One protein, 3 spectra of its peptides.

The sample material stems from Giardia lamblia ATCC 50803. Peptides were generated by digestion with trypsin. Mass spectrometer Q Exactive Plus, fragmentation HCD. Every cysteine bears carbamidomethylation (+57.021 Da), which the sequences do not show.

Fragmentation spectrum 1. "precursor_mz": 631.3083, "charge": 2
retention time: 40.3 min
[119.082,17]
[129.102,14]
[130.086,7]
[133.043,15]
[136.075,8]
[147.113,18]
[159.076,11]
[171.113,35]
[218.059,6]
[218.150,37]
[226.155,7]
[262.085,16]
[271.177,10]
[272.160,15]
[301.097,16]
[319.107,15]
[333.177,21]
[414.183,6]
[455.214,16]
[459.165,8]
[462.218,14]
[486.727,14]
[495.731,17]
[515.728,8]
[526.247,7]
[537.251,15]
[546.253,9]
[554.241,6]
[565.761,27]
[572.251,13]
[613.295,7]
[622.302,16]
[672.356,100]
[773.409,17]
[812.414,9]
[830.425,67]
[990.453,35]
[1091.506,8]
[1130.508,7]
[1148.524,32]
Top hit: IGTCGTPLEDAK
P(correct): 99%
Identified fragments: y1-H2O 129.102; y1-NH3 130.086; immonium C(cam) 133.043; y1 147.113; int GT 159.076; b2 171.113; int CG 218.059; y2 218.150; int TC 262.085; b3 272.160; int GTC-H2O 301.097; int GTC 319.107; y3 333.177; b4-H2O 414.183; int PLED 455.214; y4 462.218; y9-H2O++ 486.727; y9++ 495.731; int PLEDA 526.247; y10-H2O++ 537.251; y10++ 546.253; y11-H2O++ 565.761; b6-H2O 572.251; precursor-H2O++ 622.302; y6 672.356; y7 773.409; y8-H2O 812.414; y8 830.425; y9 990.453; y10 1091.506; y11-H2O 1130.508; y11 1148.524

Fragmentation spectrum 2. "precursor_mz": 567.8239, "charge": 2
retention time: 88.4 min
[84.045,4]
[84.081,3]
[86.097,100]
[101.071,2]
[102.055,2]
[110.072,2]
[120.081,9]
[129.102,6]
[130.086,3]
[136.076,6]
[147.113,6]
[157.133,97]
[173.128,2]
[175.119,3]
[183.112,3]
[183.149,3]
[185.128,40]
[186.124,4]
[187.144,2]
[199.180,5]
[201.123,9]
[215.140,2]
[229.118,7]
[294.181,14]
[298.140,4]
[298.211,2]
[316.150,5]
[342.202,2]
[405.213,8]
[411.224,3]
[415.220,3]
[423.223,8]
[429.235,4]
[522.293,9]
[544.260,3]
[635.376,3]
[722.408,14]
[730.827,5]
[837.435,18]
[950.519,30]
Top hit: AILDSLVEFK
P(correct): 99%
Identified fragments: immonium E-H2O 84.045; immonium K-NH3 84.081; immonium L/I 86.097; immonium E 102.055; immonium F 120.081; y1-H2O 129.102; y1-NH3 130.086; y1 147.113; a2 157.133; int SL-CO 173.128; int SL-H2O 183.112; b2 185.128; int SL 201.123; int LD 229.118; y2 294.181; int LDS-H2O 298.140; b3 298.211; int LDS 316.150; int ILD 342.202; y3-H2O 405.213; int DSLV 415.220; y3 423.223; int ILDS 429.235; y4 522.293; y5 635.376; y6 722.408; y7 837.435; y8 950.519

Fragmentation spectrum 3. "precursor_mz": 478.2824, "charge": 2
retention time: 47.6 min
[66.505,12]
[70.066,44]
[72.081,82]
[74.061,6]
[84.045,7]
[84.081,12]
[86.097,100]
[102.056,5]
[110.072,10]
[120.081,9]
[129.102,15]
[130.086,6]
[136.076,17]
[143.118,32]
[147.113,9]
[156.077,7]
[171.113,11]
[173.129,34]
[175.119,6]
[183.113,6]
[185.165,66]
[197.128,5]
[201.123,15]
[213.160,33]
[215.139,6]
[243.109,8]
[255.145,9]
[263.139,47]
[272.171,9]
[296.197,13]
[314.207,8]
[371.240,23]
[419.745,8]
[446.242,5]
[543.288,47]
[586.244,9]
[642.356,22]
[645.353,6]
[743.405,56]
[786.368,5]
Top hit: VLTVGDVPR
P(correct): 99%
Identified fragments: immonium P 70.066; immonium V 72.081; immonium T 74.061; immonium L/I 86.097; int TV-CO 173.129; y1 175.119; int TV-H2O 183.113; a2 185.165; int VP 197.128; int TV 201.123; b2 213.160; int LT 215.139; y2-NH3 255.145; y2 272.171; b3-H2O 296.197; b3 314.207; y3 371.240; y8-H2O++ 419.745; y5 543.288; y6 642.356; y7 743.405

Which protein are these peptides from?
Uridine phosphorylase 1 (GL50803_009779, E2RU95, Giardia intestinalis).

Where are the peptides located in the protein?
VLTVGDVPR (28-36), IGTCGTPLEDAK (102-113), AILDSLVEFK (270-279).

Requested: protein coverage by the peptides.
31 of 310 amino acid residues (10%).